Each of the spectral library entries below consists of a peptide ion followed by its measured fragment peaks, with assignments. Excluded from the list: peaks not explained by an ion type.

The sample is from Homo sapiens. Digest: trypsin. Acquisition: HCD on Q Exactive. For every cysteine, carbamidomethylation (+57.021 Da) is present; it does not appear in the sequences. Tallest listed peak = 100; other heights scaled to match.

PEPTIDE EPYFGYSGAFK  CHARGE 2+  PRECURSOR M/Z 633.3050
```text
mz=102.0561; i=5; label=a1+
mz=120.0822; i=44; label=imm F
mz=129.1036; i=17; label=y1-H2O+
mz=130.0882; i=6; label=y1-NH3+
mz=136.0773; i=100; label=imm Y
mz=147.1149; i=16; label=y1+
mz=199.1116; i=7; label=a2+
mz=209.0947; i=18; label=b2-H2O+
mz=216.1013; i=10; label=int. SGA
mz=227.1062; i=4; label=b2+
mz=233.1313; i=5; label=int. PY-CO
mz=261.1258; i=3; label=int. PY
mz=283.1470; i=26; label=int. YF-CO
mz=294.1854; i=14; label=y2+
mz=311.1448; i=5; label=int. YF
mz=365.2234; i=3; label=y3+
mz=368.1683; i=3; label=int. YFG
mz=372.1562; i=7; label=b3-H2O+
mz=422.2470; i=8; label=y4+
mz=509.2761; i=18; label=y5+
mz=576.2485; i=6; label=b5-H2O+
mz=672.3442; i=11; label=y6+
mz=729.3667; i=58; label=y7+
mz=876.4374; i=27; label=y8+
mz=1039.5009; i=12; label=y9+
```
Confidence: very strong, 99%

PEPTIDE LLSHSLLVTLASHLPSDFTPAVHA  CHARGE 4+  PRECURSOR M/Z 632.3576
```text
mz=199.1843; i=28; label=a2+
mz=201.1254; i=13; label=int. LS
mz=215.1417; i=10; label=int. TL
mz=225.1015; i=11; label=int. SH
mz=227.1159; i=62; label=y2+
mz=227.1743; i=11; label=b2+
mz=247.6438; i=36; label=y5++
mz=296.1381; i=14; label=int. ASH
mz=326.1841; i=10; label=y3+
mz=338.1871; i=12; label=int. LSH
mz=397.2254; i=8; label=y4+
mz=405.2299; i=13; label=int. PAVH
mz=409.2240; i=16; label=int. LASH
mz=494.2780; i=100; label=y5+
mz=538.3007; i=16; label=b5+
mz=595.3312; i=19; label=y6+
mz=651.3956; i=25; label=b6+
mz=686.9045; i=14; label=b13++
mz=764.4808; i=34; label=b7+
mz=835.4797; i=31; label=b16++
mz=863.5319; i=17; label=b8+
mz=883.9920; i=9; label=b17-H2O++
mz=946.5731; i=16; label=b9-H2O+
mz=964.5848; i=8; label=b9+
mz=966.5305; i=10; label=b18++
mz=1023.4890; i=12; label=y10-H2O+
mz=1041.5143; i=33; label=y10+
```
Confidence: very strong, 99%

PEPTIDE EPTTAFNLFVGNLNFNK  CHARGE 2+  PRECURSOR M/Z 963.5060
```text
mz=147.1145; i=56; label=y1+
mz=199.1098; i=30; label=a2+
mz=522.2709; i=48; label=y4+
mz=806.4210; i=96; label=y7+
mz=856.4220; i=55; label=b8-H2O+
mz=905.4881; i=100; label=y8+
mz=1052.5566; i=88; label=y9+
mz=1279.6873; i=60; label=y11+
```
Confidence: very strong, 99%

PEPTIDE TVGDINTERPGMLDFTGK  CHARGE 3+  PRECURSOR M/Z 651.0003
```text
mz=147.1145; i=13; label=y1+
mz=173.1304; i=100; label=a2+
mz=201.1258; i=25; label=b2+
mz=204.1369; i=11; label=y2+
mz=228.1386; i=9; label=int. IN
mz=305.1853; i=7; label=y3+
mz=364.1525; i=6; label=int. DFT
mz=452.2559; i=9; label=y4+
mz=733.3674; i=17; label=y13++
mz=789.9154; i=15; label=y14++
mz=847.4210; i=7; label=y15++
mz=866.9299; i=6; label=y16-H2O++
mz=867.4307; i=10; label=y16-H2O++ M+1
mz=875.9305; i=84; label=y16++
mz=965.4930; i=9; label=y9+
mz=968.4885; i=11; label=b9-H2O+
```
Confidence: very strong, 99%